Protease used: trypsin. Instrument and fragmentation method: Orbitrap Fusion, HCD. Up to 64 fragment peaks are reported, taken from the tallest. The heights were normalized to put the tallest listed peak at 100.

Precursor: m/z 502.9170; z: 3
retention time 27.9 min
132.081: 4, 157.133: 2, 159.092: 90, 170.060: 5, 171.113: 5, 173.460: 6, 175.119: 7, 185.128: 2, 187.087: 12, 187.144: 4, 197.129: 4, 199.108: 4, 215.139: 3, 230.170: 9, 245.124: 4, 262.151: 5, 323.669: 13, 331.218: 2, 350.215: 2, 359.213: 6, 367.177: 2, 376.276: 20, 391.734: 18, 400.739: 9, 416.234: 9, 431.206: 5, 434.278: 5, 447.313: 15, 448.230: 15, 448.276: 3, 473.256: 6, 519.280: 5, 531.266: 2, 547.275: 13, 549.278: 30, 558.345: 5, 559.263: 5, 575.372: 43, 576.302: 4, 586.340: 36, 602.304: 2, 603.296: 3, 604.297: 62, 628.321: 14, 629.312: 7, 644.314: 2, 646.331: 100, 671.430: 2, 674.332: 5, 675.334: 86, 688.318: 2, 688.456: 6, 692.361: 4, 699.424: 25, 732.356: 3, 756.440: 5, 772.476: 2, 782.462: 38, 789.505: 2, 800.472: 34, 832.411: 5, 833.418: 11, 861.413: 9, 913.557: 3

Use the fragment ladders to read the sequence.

Precursor at m/z 502.9170 and 3+, hence neutral mass 1505.729 Da.

Series: y; read from: C-terminus; start: water plus a proton (19.018):
y1 175.119: +156.101 = R
y2 262.151: +87.032 = S
y3 448.230: +186.079 = W
y4 549.278: +101.048 = T
y5 646.331: +97.053 = P
y6 832.411: +186.080 = W
MH+ - last y ion: 674.33 = residues left unassigned

b ladder (N-terminus first), start = proton (1.007):
b1 359.213: +358.206 = E with the terminal +229.16
b2 416.234: +57.021 = G
b3 547.275: +131.041 = M
b4 604.297: +57.022 = G
b5 675.334: +71.037 = A
b6 861.413: +186.079 = W

This spectrum was matched to [TMT6plex]-EGMGAWPTWSR, which has a computed mass of 1505.729 Da.

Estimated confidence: confident, 99%
Peak identities:
imm W	159.092
int(PT-CO)	171.113
y1	175.119
int(PT)	199.108
cleaved tag	230.170
y2-NH3	245.124
y2	262.151
y5 2+	323.669
a1	331.218
b1	359.213
b2	416.234
y3-NH3	431.206
y3	448.230
a3	519.280
y4-H2O	531.266
b3	547.275
y4	549.278
a4	576.302
b4	604.297
y5-H2O	628.321
y5	646.331
b5	675.334
y6	832.411
a6	833.418
b6	861.413